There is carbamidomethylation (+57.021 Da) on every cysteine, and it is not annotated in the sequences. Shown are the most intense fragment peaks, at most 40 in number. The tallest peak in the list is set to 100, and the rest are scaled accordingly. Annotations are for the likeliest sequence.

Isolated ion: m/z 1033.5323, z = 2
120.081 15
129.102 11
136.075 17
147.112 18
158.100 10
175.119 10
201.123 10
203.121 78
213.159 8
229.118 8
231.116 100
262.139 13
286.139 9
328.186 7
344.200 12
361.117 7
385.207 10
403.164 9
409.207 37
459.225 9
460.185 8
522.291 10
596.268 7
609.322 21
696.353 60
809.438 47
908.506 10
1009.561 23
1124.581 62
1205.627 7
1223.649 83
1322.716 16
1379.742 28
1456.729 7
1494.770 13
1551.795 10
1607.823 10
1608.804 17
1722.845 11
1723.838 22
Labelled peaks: y1 (147.112), y2 (262.139), y3 (409.207), y4 (522.291), y5 (609.322), y6 (696.353), y7 (809.438), y8 (908.506), y9 (1009.561), y10 (1124.581), y11 (1223.649), y12 (1322.716), y13 (1379.742), y16 (1607.823), y17 (1722.845), b2 (231.116), b3 (344.200), b4 (459.225), y1-H2O (129.102), a2 (203.121), internal TV (201.123), internal VI (213.159), internal ID (229.118), internal IDG (286.139), internal VID (328.186), internal VIDG (385.207), F immonium (120.081)
Call: MVIDGGNGVVDTVISSIFDK
Conf.: 99%
Modified residues: none
Intensity explained: 83%
Bonds covered: 16 of 19

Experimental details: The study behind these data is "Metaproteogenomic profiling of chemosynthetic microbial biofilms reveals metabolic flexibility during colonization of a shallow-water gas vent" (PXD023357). The sample: organism: microbial mat metagenome (Epsilon- and Gammaproteobacteria); material: filamentous microbial biofilm; setting: shallow-water marine gas vent, about 3 m depth; extract: total protein, Laemmli buffer and urea, in-gel trypsin digest; method: label-free nanoLC-MS/MS, C18, Q Exactive HF, data-dependent acquisition. The peptides come from proteins digested with trypsin.